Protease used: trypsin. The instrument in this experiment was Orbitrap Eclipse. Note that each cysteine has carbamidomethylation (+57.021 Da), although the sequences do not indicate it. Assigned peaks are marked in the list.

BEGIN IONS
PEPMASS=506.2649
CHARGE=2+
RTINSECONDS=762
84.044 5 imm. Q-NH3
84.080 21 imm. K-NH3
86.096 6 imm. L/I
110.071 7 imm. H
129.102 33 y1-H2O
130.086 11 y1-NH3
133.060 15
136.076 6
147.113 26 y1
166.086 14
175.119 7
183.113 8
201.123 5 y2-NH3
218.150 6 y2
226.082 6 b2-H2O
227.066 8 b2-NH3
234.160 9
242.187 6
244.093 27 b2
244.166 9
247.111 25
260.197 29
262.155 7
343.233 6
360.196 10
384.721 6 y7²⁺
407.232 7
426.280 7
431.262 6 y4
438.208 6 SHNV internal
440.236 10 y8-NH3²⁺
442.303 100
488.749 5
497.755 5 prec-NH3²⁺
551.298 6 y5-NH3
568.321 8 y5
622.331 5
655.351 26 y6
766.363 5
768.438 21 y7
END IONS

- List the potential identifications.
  {"DQLSHNVAK": "very high"}